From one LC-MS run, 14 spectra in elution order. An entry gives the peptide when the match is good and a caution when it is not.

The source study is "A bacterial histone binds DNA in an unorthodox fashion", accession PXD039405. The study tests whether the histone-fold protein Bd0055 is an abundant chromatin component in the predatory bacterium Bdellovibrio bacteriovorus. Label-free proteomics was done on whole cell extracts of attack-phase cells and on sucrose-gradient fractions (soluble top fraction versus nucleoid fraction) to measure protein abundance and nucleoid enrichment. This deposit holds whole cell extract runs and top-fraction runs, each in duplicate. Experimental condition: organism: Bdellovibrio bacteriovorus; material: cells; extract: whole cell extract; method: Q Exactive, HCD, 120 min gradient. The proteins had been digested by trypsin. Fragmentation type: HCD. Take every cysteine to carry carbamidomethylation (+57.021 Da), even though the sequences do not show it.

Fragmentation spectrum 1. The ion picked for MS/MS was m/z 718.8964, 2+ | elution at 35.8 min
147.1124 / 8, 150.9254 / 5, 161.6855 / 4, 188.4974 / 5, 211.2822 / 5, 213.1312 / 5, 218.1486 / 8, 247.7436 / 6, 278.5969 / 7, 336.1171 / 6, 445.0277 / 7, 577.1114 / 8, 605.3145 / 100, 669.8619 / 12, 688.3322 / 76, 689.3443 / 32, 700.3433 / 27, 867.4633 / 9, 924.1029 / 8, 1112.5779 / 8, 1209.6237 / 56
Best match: VKPSSAHLEQAAAK
Conf.: 0.90
Alternative assignments: none in contention
Mods: none
Elemental formula: C62H105N19O20
Error: -0.1 ppm
Intensity explained: 47%
Protein match: fructose-bisphosphate aldolase (B9G79_07520, A0A1Z3N7L0)
Location: 205-218
Measured neutral mass: 1435.778 Da
Matched peaks: y1 (147.1124); y2 (218.1486); y12++ (605.3145); y8 (867.4633); y11 (1112.5779); y12 (1209.6237)

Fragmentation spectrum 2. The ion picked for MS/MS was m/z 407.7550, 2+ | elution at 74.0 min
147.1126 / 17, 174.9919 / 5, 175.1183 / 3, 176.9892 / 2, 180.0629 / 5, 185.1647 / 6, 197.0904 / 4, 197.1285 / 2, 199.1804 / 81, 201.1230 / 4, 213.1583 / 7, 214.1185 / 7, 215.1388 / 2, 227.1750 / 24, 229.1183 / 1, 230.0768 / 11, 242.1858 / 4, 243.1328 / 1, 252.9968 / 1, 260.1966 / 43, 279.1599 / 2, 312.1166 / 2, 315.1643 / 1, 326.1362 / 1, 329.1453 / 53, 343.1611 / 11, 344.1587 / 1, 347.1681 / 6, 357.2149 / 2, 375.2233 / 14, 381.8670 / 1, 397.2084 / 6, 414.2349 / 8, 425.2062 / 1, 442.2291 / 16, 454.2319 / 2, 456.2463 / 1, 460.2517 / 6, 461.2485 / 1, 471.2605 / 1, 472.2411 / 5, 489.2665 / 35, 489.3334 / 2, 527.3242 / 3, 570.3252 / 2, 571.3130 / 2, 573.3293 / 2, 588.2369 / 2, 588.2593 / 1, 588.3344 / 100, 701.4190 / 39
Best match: LLVNDLK
Conf.: 0.99
Alternative assignments: none in contention
Mods: none
Elemental formula: C37H67N9O11
Error: -0.7 ppm
Intensity explained: 87%
Protein match: Iron-containing redox enzyme family protein (B9G79_06940, A0A1Z3N7A0)
Location: 82-88
Measured neutral mass: 813.495 Da
Matched peaks: y1 (147.1126); internal LV-CO (185.1647); a2 (199.1804); internal DL-CO (201.1230); internal LV (213.1583); internal VN (214.1185); b2 (227.1750); internal DL (229.1183); internal ND (230.0768); y2-H2O (242.1858); y2 (260.1966); internal VND (329.1453); internal NDL (343.1611); y3-H2O (357.2149); y3 (375.2233); internal LVND (442.2291); y4-H2O (471.2605); y4-NH3 (472.2411); y4 (489.2665); y5-H2O (570.3252); y5-NH3 (571.3130); y5 (588.3344); y6 (701.4190)

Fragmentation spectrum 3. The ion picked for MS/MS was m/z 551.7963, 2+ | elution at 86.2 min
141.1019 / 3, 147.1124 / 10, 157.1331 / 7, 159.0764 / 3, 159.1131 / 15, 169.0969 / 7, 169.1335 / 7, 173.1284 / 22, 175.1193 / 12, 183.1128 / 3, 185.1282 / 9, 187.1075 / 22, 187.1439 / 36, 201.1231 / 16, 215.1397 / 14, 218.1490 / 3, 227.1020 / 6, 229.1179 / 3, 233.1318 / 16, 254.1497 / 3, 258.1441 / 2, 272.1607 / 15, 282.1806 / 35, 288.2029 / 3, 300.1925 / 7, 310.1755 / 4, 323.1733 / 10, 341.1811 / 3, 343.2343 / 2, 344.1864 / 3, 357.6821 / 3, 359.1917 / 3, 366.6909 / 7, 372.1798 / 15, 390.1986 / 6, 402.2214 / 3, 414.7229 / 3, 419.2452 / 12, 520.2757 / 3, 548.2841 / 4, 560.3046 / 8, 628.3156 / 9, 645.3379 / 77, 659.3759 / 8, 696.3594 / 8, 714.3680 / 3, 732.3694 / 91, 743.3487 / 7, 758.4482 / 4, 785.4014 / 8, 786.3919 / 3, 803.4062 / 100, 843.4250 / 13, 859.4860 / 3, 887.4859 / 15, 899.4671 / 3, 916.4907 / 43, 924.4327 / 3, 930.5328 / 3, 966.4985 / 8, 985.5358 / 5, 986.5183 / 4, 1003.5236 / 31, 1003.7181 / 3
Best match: VSLASPEMIR
Conf.: 0.90
Alternative assignments: none in contention
Mods: none
Elemental formula: C47H83N13O15S
Error: -6.5 ppm
Intensity explained: 72%
Protein match: DNA-directed RNA polymerase subunit beta' (rpoC, Q6MJ10)
Location: 22-31
Measured neutral mass: 1101.578 Da
Matched peaks: internal LA-CO (157.1331); internal AS (159.0764); a2 (159.1131); b2-H2O (169.0969); internal SL-CO (173.1284); y1 (175.1193); internal SL-H2O (183.1128); internal LA (185.1282); b2 (187.1075); internal SL (201.1231); internal PE (227.1020); internal SLA-H2O (254.1497); internal SLA (272.1607); b3-H2O (282.1806); y2 (288.2029); b3 (300.1925); y5++ (323.1733); y6-H2O++ (357.6821); internal SLAS (359.1917); y6++ (366.6909); y3-NH3 (402.2214); y3 (419.2452); y4 (548.2841); y5-NH3 (628.3156); y5 (645.3379); y6 (732.3694); y7-H2O (785.4014); y7 (803.4062); y8-NH3 (899.4671); y8 (916.4907); y9 (1003.5236)

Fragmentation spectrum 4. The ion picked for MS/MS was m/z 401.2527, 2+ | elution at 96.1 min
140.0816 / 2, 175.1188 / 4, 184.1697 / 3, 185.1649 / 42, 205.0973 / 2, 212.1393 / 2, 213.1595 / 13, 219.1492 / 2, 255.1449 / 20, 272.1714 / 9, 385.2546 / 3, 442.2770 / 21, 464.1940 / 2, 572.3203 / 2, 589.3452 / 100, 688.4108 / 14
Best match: IVFGIPR
Conf.: 0.99
Alternative assignments: none in contention
Mods: none
Elemental formula: C39H64N10O8
Error: -0.0 ppm
Intensity explained: 95%
Measured neutral mass: 800.491 Da
Matched peaks: y1 (175.1188); a2 (185.1649); internal FG (205.0973); b2 (213.1595); y2-NH3 (255.1449); y2 (272.1714); y3 (385.2546); y4 (442.2770); y5-NH3 (572.3203); y5 (589.3452); y6 (688.4108)

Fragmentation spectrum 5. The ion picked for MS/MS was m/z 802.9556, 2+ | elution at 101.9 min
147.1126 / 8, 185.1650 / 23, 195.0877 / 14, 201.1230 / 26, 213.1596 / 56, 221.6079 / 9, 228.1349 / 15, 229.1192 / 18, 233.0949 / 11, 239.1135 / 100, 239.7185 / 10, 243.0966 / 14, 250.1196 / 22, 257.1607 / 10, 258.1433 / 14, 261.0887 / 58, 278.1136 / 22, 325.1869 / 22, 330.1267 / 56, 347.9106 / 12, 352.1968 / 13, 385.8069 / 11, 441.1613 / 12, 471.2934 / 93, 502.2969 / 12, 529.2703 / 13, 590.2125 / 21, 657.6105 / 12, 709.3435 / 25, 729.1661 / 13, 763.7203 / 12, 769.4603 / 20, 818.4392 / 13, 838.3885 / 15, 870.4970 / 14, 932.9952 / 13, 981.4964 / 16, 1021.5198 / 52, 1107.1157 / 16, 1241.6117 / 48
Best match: THIDELQLALPVQK
Conf.: 0.90
Alternative assignments: none in contention
Mods: none
Elemental formula: C72H121N19O22
Error: +2.0 ppm
Intensity explained: 35%
Protein match: AsmA-like C-terminal domain-containing protein (B9G79_08175, A0A1Z3N7U6)
Location: 469-482
Measured neutral mass: 1603.897 Da
Matched peaks: y1 (147.1126); b2 (239.1135); y2-H2O (257.1607); y2-NH3 (258.1433); internal PVQ (325.1869); b3 (352.1968); y4 (471.2934); b6 (709.3435); b9 (1021.5198)

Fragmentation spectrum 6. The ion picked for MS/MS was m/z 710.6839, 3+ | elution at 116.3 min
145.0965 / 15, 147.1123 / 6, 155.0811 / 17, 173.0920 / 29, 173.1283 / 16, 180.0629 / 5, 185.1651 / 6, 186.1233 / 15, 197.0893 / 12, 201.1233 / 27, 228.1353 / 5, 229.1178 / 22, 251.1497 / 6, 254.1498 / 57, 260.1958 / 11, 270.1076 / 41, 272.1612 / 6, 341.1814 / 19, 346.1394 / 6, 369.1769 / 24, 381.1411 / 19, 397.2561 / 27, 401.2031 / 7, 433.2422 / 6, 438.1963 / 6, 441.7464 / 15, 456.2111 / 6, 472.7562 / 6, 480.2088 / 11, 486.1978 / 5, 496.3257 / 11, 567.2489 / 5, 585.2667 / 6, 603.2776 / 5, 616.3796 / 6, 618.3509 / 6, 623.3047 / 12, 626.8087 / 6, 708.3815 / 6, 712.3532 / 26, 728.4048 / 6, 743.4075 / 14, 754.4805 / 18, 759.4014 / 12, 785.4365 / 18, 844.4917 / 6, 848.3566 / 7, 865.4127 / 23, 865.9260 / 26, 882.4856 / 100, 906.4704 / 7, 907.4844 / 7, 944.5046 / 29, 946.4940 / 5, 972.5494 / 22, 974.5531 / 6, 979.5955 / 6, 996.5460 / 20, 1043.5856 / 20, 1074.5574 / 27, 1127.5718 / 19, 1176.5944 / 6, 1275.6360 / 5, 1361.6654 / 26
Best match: ATVEPGDVSFMNPGTMVHLK
Conf.: 0.99
Alternative assignments: none in contention
Mods: none
Elemental formula: C93H148N24O29S2
Error: +0.6 ppm
Intensity explained: 58%
Protein match: Uncharacterized protein (B9G79_00810, A0A1Z3N408)
Location: 44-63
Measured neutral mass: 2129.030 Da
Matched peaks: a2 (145.0965); y1 (147.1123); b2-H2O (155.0811); b2 (173.0920); internal TV-CO (173.1283); internal TV (201.1233); internal VE (229.1178); internal HL (251.1497); b3-H2O (254.1498); y2 (260.1958); internal PGD (270.1076); b3 (272.1612); internal PGDV (369.1769); y3 (397.2561); b4 (401.2031); y8-NH3++ (433.2422); y8++ (441.7464); internal PGDVS (456.2111); y4 (496.3257); internal PGDVSF (603.2776); y6 (728.4048); y7 (785.4365); y16++ (865.4127); y8 (882.4856); y9 (996.5460); y10 (1127.5718); y12 (1361.6654)

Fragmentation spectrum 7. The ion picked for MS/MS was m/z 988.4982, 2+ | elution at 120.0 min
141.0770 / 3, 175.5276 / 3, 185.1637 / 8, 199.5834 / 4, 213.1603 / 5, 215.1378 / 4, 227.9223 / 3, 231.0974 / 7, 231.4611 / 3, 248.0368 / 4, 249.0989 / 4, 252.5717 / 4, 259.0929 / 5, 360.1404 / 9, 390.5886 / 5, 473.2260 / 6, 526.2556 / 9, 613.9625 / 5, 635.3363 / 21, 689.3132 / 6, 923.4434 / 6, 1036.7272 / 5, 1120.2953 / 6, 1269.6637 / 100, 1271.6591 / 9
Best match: TEELAYPPQDTLAAELSK
Conf.: 0.60
Alternative assignments: none in contention
Measured neutral mass: 1974.982 Da
Matched peaks: internal TL (215.1378); b2 (231.0974); internal EE (259.0929); b3 (360.1404); b4 (473.2260); b5-H2O (526.2556); y12++ (635.3363); b6-H2O (689.3132); y12 (1269.6637)

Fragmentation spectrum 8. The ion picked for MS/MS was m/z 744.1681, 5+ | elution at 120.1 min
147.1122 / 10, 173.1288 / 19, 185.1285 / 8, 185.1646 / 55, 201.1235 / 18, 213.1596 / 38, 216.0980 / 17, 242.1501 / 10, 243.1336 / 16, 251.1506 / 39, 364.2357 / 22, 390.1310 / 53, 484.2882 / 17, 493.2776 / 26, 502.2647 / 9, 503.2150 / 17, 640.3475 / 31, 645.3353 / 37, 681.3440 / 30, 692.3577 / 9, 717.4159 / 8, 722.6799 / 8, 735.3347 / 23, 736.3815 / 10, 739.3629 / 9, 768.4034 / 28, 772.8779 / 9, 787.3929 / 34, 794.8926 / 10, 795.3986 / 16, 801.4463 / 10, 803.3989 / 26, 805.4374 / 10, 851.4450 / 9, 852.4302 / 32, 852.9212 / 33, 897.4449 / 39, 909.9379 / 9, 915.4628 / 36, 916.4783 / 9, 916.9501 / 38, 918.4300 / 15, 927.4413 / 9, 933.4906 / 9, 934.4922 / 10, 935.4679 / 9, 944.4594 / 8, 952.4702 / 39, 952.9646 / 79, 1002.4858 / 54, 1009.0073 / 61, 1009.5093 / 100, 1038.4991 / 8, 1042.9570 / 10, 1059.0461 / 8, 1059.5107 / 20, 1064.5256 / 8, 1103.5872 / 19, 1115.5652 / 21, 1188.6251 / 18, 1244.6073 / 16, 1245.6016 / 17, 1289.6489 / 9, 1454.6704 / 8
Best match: LHLEFQEPLASHWIQMNVNGQELSQSTDSHLK
Conf.: 0.99
Alternative assignments: none in contention
Mods: none
Elemental formula: C163H250N46O52S
Error: -0.3 ppm
Intensity explained: 30%
Protein match: Adhesin domain-containing protein (Bd3310, Q6MI60)
Location: 110-141
Measured neutral mass: 3715.804 Da
Matched peaks: y1 (147.1122); b2 (251.1506); b3 (364.2357); y4 (484.2882); b4 (493.2776); b5 (640.3475); b6 (768.4034); y7 (787.3929); b13++ (794.8926); b13++ 13C (795.3986); b14++ (851.4450); b7 (897.4449); y8 (915.4628); y17++ (944.4594); y9 (1002.4858); y10 (1115.5652); y11 (1244.6073); y11 13C (1245.6016)

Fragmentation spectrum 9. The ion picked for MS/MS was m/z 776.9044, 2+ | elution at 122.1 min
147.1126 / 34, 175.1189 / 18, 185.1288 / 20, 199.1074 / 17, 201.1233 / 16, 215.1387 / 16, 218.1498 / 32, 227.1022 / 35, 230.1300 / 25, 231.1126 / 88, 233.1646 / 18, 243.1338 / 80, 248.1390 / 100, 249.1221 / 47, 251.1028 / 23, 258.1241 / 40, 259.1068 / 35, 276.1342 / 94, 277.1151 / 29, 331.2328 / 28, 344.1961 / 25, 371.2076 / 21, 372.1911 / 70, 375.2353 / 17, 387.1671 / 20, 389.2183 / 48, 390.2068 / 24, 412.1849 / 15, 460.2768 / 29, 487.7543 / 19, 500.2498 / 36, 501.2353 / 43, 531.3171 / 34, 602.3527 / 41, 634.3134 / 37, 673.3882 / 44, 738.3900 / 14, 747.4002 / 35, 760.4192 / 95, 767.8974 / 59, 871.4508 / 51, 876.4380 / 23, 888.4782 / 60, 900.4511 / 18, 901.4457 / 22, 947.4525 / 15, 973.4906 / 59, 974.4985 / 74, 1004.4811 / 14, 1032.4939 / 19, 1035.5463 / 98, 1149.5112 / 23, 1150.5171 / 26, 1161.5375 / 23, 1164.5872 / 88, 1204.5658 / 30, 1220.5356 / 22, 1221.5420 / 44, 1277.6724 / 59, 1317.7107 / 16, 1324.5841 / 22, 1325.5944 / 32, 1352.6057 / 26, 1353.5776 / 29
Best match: QFLEFQSAAAELAK
Conf.: 0.99
Alternative assignments: none in contention
Mods: none
Elemental formula: C71H109N17O22
Error: +0.6 ppm
Intensity explained: 59%
Protein match: Cation tolerance protein CutA (B9G79_10525, A0A1Z3N920)
Location: 404-417
Measured neutral mass: 1551.794 Da
Matched peaks: y1 (147.1126); internal LA (185.1288); y2-NH3 (201.1233); internal LE-CO (215.1387); y2 (218.1498); internal LE (243.1338); a2 (248.1390); b2-H2O (258.1241); b2-NH3 (259.1068); b2 (276.1342); y3 (331.2328); b3-H2O (371.2076); b3-NH3 (372.1911); b3 (389.2183); y4 (460.2768); b4-H2O (500.2498); b4-NH3 (501.2353); y5 (531.3171); y6 (602.3527); y7 (673.3882); y8 (760.4192); precursor-H2O++ (767.8974); y9-NH3 (871.4508); y9 (888.4782); b9-H2O (1004.4811); y10 (1035.5463); y11 (1164.5872); b11-H2O (1204.5658); y12 (1277.6724)
Another precursor seems to contribute: DYLELRDDEAMPEISGDISR (3+, m/z 775.36): y1 (175.1189); y3 (375.2353); y6 (634.3134); y7 (747.4002); y8 (876.4380); y9 (973.4906); b9 (1149.5112); b10 (1220.5356)

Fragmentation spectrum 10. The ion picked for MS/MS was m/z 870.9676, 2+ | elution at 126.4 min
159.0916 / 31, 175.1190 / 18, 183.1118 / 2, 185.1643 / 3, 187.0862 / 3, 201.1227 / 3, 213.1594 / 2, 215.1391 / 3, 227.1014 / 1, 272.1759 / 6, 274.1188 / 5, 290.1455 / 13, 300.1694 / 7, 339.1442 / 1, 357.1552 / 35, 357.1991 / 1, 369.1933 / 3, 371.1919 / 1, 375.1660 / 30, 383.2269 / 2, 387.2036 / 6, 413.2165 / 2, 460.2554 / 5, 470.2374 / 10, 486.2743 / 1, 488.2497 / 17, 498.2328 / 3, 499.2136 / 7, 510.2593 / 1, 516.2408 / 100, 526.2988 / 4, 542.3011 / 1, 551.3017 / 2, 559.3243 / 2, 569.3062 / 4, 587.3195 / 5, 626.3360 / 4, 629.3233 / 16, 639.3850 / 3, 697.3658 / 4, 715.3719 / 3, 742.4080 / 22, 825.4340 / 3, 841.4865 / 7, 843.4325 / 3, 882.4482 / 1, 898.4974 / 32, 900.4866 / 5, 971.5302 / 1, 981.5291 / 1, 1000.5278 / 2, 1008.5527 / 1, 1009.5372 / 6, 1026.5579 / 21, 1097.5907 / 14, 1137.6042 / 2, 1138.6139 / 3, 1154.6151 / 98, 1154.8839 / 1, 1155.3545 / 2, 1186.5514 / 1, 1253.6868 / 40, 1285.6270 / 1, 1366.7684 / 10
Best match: TSWLVGAQGVLIPEDR
Conf.: 0.99
Alternative assignments: none in contention
Mods: none
Elemental formula: C78H125N21O24
Error: +0.0 ppm
Intensity explained: 91%
Protein match: RNA methyltransferase (B9G79_04300, A0A1Z3N5U2)
Location: 160-175
Measured neutral mass: 1739.921 Da
Matched peaks: imm(W) (159.0916); y1 (175.1190); internal LV-CO (185.1643); internal LV (213.1594); internal PE (227.1014); internal WL-CO (272.1759); internal SW (274.1188); y2 (290.1455); internal WL (300.1694); b3-H2O (357.1552); internal SWL-H2O (369.1933); b3 (375.1660); internal SWL (387.2036); a4 (460.2554); b4-H2O (470.2374); internal SWLV (486.2743); b4 (488.2497); y4-H2O (498.2328); y4-NH3 (499.2136); y4 (516.2408); a5 (559.3243); b5-H2O (569.3062); b5 (587.3195); y5 (629.3233); b7-H2O (697.3658); b7 (715.3719); y6 (742.4080); b8 (843.4325); b9-H2O (882.4482); y8 (898.4974); y9-H2O (1008.5527); y9-NH3 (1009.5372); y9 (1026.5579); y10 (1097.5907); y11 (1154.6151); y12 (1253.6868); y13 (1366.7684)

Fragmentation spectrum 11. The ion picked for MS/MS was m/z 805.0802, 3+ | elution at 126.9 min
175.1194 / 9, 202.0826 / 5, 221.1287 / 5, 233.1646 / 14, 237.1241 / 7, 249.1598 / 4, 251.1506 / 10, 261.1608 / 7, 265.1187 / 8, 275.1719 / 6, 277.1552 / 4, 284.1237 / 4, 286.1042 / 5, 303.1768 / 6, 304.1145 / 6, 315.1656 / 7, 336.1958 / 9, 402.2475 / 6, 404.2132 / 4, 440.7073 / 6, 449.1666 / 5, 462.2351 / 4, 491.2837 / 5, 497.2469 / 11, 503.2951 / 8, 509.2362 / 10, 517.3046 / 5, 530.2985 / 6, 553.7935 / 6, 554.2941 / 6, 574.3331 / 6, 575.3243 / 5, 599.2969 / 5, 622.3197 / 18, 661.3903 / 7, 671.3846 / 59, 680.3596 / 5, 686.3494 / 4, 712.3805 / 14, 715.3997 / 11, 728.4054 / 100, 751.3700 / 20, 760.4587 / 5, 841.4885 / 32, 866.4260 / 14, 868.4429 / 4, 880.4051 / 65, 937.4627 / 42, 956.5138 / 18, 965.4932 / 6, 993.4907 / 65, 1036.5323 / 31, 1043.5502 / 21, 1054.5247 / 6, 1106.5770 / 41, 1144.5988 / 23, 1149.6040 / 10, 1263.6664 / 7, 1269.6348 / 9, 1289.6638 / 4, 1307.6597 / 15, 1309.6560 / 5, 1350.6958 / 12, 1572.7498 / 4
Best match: HLEEIEEILYTSDLGPATVQR
Conf.: 0.99
Alternative assignments: none in contention
Mods: none
Elemental formula: C106H169N27O37
Error: +0.6 ppm
Intensity explained: 70%
Protein match: Signal recognition particle receptor FtsY (ftsY, A0A1Z3NAD6)
Location: 126-146
Measured neutral mass: 2412.219 Da
Matched peaks: y1 (175.1194); internal YT-CO (237.1241); internal LY-CO (249.1598); b2 (251.1506); internal YT (265.1187); internal LY (277.1552); internal TSD-H2O (286.1042); y2 (303.1768); internal TSD (304.1145); y6++ (336.1958); y3 (402.2475); b7++ (440.7073); internal ILYT (491.2837); b8++ (497.2469); y4 (503.2951); b4 (509.2362); b9++ (553.7935); b9++ 13C (554.2941); y5 (574.3331); b5 (622.3197); y6 (671.3846); y7 (728.4054); b6 (751.3700); y8 (841.4885); b7 (880.4051); y9 (956.5138); a8 (965.4932); b8 (993.4907); y10 (1043.5502); b9 (1106.5770); y11 (1144.5988); b10 (1269.6348); y12 (1307.6597); b13 (1572.7498)
Another precursor seems to contribute: LFSNLVADAYLEGAK (2+, m/z 805.93): b2 (261.1608); y3 (275.1719); y4 (404.2132); b4 (462.2351); y6 (680.3596); y8 (866.4260); y9 (937.4627); y10 (1036.5323); y12 (1263.6664); y13 (1350.6958)

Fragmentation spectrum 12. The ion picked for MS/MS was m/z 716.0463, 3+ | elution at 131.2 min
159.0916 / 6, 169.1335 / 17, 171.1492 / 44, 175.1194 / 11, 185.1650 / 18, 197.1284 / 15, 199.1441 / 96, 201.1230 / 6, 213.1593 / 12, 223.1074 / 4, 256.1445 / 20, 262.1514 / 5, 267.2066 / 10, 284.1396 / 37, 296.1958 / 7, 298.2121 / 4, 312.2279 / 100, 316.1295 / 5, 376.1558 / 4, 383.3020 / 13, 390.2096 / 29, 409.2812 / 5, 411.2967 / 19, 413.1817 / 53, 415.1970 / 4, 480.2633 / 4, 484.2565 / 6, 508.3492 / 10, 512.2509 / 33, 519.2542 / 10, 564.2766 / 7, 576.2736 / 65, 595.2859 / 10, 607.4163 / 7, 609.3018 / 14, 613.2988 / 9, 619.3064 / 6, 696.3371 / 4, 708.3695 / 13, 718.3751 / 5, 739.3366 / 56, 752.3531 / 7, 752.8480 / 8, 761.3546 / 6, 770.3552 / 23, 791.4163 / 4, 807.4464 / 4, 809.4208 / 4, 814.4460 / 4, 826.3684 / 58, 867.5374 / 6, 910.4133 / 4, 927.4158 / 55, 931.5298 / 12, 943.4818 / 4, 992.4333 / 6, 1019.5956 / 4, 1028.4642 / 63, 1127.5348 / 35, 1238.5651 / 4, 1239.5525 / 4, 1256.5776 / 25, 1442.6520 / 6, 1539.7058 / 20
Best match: VVLVPVPWEVTTSYGEGASR
Conf.: 0.99
Alternative assignments: none in contention
Mods: none
Elemental formula: C98H152N24O30
Error: +3.0 ppm
Intensity explained: 89%
Measured neutral mass: 2145.117 Da
Matched peaks: imm(W) (159.0916); internal VP-CO (169.1335); a2 (171.1492); y1 (175.1194); internal VL-CO (185.1650); internal VP (197.1284); b2 (199.1441); internal VT (201.1230); internal VL (213.1593); internal PW-CO (256.1445); y2 (262.1514); internal PW (284.1396); internal VPV (296.1958); b3 (312.2279); internal WE (316.1295); a4 (383.3020); y4 (390.2096); internal VLVP (409.2812); b4 (411.2967); internal PWE (413.1817); internal WEV (415.1970); internal PVPW (480.2633); b5 (508.3492); internal VPWE (512.2509); y5 (519.2542); y6 (576.2736); b6 (607.4163); internal PVPWE (609.3018); internal PWEVT (613.2988); internal PVPWEV (708.3695); y7 (739.3366); y14-H2O++ (761.3546); y14++ (770.3552); y8 (826.3684); y9 (927.4158); b9 (1019.5956); y10 (1028.4642); y11 (1127.5348); y12-H2O (1238.5651); y12-NH3 (1239.5525); y12 (1256.5776); y13 (1442.6520); y14 (1539.7058)

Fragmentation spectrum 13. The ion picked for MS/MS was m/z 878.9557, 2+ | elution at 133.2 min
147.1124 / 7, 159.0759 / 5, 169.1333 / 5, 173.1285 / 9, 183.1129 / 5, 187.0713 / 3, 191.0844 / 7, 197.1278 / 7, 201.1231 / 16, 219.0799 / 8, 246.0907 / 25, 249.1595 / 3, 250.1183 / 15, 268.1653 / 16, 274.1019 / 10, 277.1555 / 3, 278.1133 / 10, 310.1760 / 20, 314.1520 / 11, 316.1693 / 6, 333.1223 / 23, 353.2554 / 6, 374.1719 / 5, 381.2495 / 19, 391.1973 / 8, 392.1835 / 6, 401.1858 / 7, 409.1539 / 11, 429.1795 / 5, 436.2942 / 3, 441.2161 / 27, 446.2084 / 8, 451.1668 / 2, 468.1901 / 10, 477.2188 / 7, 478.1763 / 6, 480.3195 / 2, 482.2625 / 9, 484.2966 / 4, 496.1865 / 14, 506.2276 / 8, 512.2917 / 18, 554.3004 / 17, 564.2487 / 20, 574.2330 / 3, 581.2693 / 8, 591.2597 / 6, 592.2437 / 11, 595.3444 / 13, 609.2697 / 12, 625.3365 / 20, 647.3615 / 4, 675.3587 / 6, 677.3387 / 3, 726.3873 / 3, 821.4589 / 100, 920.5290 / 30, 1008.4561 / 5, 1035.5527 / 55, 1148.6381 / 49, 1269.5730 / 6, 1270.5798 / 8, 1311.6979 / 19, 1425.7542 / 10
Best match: ISMNYLDVPVALMYK
Conf.: 0.99
Alternative assignments: none in contention
Mods: none
Elemental formula: C81H129N17O22S2
Error: +1.6 ppm
Intensity explained: 80%
Protein match: Outer membrane protein beta-barrel domain-containing protein (B9G79_16855, A0A1Z3NCF5)
Location: 99-113
Measured neutral mass: 1755.897 Da
Matched peaks: y1 (147.1124); internal VP-CO (169.1333); a2 (173.1285); b2-H2O (183.1129); internal SM-CO (191.0844); internal VP (197.1278); b2 (201.1231); internal SM (219.0799); internal MN (246.0907); internal YL-CO (249.1595); internal NY-CO (250.1183); internal PVA (268.1653); internal YL (277.1555); internal NY (278.1133); y2 (310.1760); b3-H2O (314.1520); internal ALM (316.1693); internal SMN (333.1223); internal PVAL (381.2495); internal NYL (391.1973); internal YLD (392.1835); internal MNY (409.1539); b4-NH3 (429.1795); y3 (441.2161); b4 (446.2084); internal SMNY (496.1865); internal NYLD (506.2276); internal PVALM (512.2917); y4 (554.3004); b5-H2O (591.2597); b5-NH3 (592.2437); b5 (609.2697); y5 (625.3365); y7 (821.4589); y8 (920.5290); y9 (1035.5527); y10 (1148.6381); y11 (1311.6979); y12 (1425.7542)

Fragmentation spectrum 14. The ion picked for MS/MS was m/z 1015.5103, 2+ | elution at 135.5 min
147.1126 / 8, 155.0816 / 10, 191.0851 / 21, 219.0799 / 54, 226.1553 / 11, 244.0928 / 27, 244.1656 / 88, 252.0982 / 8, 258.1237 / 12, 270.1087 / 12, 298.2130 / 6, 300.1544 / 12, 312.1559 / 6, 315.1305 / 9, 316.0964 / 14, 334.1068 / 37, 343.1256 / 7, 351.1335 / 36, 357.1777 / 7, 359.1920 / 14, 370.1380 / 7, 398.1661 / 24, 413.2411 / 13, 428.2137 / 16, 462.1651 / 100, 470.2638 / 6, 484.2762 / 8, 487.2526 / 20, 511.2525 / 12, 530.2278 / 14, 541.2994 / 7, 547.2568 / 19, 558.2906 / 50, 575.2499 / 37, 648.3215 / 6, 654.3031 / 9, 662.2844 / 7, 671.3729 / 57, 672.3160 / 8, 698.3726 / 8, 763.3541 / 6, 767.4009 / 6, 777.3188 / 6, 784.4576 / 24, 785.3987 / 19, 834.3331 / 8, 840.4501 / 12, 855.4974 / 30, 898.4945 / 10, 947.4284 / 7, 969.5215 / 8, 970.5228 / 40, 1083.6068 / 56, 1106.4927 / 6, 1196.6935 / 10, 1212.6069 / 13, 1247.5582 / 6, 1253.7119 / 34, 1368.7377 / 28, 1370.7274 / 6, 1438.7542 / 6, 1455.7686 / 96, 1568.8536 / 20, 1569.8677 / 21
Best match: M[Oxidation]ADQISDGILDAILAQDPK
Conf.: 0.99
Alternative assignments: none in contention
Mods: oxidation on M1
Elemental formula: C86H144N22O32S
Error: +1.1 ppm
Intensity explained: 82%
Protein match: S-adenosylmethionine synthase (metK, Q6MPK2)
Location: 19-37
Measured neutral mass: 2029.006 Da
Matched peaks: y1 (147.1126); b2-CH4SO (155.0816); a2 (191.0851); b2 (219.0799); y2-H2O (226.1553); internal DQ (244.0928); y2 (244.1656); b3-CH4SO (270.1087); internal AIL (298.2130); internal LDA (300.1544); internal ADQ (315.1305); b3-H2O (316.0964); b3 (334.1068); internal DQI (357.1777); y3 (359.1920); b4-CH4SO (398.1661); internal ILDA (413.2411); internal ADQI (428.2137); b4 (462.1651); y4 (487.2526); b5-CH4SO (511.2525); a5 (547.2568); y5 (558.2906); b5 (575.2499); b6 (662.2844); y6 (671.3729); y7 (784.4576); b8 (834.3331); y16-NH3++ (840.4501); y8 (855.4974); y9 (970.5228); y10 (1083.6068); y11 (1196.6935); y12 (1253.7119); y13 (1368.7377); y14-NH3 (1438.7542); y14 (1455.7686); y15 (1568.8536); y15 13C (1569.8677)